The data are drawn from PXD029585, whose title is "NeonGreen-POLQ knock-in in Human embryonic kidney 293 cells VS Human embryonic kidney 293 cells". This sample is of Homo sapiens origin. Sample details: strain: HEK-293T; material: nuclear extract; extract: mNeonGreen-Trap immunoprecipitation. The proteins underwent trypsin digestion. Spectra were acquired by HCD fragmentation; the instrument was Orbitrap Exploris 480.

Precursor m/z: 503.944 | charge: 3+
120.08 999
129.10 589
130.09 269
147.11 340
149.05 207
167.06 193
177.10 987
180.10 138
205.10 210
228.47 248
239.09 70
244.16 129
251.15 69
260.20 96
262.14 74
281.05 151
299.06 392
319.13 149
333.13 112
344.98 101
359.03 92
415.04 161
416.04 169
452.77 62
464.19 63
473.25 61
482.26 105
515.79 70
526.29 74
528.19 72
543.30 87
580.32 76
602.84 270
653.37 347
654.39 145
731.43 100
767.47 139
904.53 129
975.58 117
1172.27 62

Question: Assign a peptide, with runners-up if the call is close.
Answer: GFTTQAHLKEHLK
Match confidence: 99%

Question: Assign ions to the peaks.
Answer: immonium F at 120.08; a2 at 177.10; y1-H2O at 129.10; y11^2 at 653.37; y1 at 147.11; y10^2 at 602.84; y1-NH3 at 130.09; b2 at 205.10; y5 at 654.39; y6 at 767.47; y7 at 904.53; y8 at 975.58; y2 at 260.20; y4 at 526.29; internal HL at 251.15; y7^2 at 452.77